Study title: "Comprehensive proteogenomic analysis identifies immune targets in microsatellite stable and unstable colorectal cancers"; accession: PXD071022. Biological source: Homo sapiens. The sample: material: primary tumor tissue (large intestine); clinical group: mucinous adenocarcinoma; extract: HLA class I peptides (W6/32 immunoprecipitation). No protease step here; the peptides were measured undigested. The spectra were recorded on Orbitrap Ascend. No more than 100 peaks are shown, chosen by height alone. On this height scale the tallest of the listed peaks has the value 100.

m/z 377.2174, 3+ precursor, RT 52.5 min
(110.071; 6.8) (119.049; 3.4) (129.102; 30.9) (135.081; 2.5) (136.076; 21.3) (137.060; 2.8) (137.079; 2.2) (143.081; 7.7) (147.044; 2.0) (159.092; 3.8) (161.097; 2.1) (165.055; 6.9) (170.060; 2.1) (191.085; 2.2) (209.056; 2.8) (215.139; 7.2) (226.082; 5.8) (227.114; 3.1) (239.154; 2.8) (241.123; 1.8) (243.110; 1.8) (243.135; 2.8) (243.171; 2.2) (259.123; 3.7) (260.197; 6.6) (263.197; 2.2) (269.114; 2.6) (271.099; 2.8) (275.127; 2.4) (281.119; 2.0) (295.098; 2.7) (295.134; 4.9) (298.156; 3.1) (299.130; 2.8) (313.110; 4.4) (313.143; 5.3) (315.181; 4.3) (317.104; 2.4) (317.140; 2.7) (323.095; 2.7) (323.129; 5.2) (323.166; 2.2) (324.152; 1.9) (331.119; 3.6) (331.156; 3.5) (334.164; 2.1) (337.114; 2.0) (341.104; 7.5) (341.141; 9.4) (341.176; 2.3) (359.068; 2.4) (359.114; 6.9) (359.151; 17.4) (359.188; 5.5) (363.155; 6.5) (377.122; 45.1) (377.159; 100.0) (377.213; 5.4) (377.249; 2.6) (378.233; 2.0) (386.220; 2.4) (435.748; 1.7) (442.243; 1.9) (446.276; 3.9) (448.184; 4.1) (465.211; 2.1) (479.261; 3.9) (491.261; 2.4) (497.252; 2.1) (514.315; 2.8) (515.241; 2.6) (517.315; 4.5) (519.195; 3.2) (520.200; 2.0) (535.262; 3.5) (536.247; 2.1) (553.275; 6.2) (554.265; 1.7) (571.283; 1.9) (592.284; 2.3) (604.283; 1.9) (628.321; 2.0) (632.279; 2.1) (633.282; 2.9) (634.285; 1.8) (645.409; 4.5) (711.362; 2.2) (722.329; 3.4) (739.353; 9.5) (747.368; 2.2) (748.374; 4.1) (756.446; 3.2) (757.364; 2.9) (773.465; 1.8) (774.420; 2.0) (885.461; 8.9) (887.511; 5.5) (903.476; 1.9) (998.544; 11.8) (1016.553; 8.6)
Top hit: IENQKAWKI
Confidence: near certain
Alternative assignments: -
Modifications: none
Monoisotopic mass: 1128.6291 Da
Explained intensity: 13%
Cleavages seen: 8 of 8
Species: Homo sapiens
Observed mass: 1128.630 Da
Order not fixed by the main ion series: none
Fragment annotation:
* 159.092 = immonium W
* 215.139 = a2+
* 243.135 = b2+
* 243.171 = y2-NH3+
* 260.197 = y2+
* 435.748 = y7-NH3++
* 446.276 = y3+
* 491.261 = b8-NH3++
* 517.315 = y4+
* 645.409 = y5+
* 756.446 = y6-NH3+
* 773.465 = y6+
* 887.511 = y7+
* 998.544 = b8+
* 1016.553 = y8+